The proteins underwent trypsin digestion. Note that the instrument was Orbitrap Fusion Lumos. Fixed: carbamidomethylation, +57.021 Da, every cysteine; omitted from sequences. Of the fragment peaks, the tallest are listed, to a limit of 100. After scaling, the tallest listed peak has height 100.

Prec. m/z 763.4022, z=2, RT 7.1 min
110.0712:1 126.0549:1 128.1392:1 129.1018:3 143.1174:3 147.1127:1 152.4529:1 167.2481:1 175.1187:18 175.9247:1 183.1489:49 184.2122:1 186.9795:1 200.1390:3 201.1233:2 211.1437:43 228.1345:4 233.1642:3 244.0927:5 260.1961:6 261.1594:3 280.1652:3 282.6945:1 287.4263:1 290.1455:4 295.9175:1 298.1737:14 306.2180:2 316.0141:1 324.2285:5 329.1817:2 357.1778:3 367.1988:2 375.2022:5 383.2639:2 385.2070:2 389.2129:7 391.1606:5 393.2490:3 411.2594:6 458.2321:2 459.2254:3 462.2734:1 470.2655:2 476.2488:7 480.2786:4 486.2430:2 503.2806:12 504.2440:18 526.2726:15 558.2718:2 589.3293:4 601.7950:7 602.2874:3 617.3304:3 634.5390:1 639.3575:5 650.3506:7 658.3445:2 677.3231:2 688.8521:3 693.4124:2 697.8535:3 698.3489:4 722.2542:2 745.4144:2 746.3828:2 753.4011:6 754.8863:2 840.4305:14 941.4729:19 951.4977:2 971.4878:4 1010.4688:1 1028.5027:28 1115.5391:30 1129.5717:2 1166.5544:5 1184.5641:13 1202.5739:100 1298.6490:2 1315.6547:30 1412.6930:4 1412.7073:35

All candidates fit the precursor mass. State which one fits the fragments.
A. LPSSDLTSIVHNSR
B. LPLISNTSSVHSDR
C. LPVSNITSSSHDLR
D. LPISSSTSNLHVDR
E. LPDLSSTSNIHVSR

Choose D, LPISSSTSNLHVDR.

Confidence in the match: 0.99
Matched peaks: 110.0712 = immonium H; 175.1187 = y(1); 183.1489 = a(2); 200.1390 = int. NL-28; 201.1233 = int. IS; 211.1437 = b(2); 228.1345 = int. NL; 280.1652 = int. PIS-18; 290.1455 = y(2); 298.1737 = int. PIS; 306.2180 = b(3)-18; 324.2285 = b(3); 383.2639 = a(4); 385.2070 = int. PISS; 389.2129 = y(3); 393.2490 = b(4)-18; 411.2594 = b(4); 480.2786 = b(5)-18; 526.2726 = y(4); 558.2718 = y(10)^2; 601.7950 = y(11)^2; 639.3575 = y(5); 697.8535 = y(13)-18^2; 698.3489 = y(13)-17^2; 753.4011 = y(6); 754.8863 = p-17^2; 840.4305 = y(7); 941.4729 = y(8); 1028.5027 = y(9); 1115.5391 = y(10); 1184.5641 = y(11)-18; 1202.5739 = y(11); 1298.6490 = y(12)-17; 1315.6547 = y(12); 1412.7073 = y(13)